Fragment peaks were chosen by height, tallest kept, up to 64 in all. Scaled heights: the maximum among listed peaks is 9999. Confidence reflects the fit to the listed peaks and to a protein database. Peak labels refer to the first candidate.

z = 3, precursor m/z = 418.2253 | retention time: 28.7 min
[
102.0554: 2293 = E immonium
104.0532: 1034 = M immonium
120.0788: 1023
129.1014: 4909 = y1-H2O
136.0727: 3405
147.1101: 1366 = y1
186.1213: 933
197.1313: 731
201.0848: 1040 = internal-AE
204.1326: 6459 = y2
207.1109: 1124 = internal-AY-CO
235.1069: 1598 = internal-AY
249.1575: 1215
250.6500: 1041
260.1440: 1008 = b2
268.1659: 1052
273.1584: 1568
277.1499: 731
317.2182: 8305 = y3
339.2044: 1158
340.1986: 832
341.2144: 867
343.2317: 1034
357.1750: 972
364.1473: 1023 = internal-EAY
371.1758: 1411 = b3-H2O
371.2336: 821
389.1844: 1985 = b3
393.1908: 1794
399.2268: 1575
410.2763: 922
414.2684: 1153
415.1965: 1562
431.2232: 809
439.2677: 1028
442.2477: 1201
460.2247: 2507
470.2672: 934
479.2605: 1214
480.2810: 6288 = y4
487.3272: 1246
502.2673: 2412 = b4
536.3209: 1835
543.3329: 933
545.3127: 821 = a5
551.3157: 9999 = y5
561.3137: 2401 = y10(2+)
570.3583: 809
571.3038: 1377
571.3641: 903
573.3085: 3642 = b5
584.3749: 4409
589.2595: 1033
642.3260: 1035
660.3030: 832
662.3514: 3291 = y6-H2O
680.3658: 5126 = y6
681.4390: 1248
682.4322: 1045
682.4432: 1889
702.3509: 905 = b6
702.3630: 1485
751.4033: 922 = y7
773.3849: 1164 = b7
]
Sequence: MKELAEAYLGK 50%; or MKEIAEAYLGK 50%
I/L variants: identical fragment masses.

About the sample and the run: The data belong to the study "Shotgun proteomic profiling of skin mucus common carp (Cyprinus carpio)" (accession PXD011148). Organism: Cyprinus carpio. The study examines how common carp skin mucus proteins change after exposure to the ciliate parasite Ichthyophthirius multifiliis. Fish were exposed by cohabitation with naturally infected gourami, and their skin mucus was sampled at 1 and 9 days post-exposure, alongside non-exposed controls (3 fish per group). Conditions of this sample: material: skin mucus; treatment: Ichthyophthirius multifiliis exposure by cohabitation; time: 9 days post-exposure; group: exposed 9 days. The protein sample was treated with trypsin for digestion. MS used: TripleTOF 5600.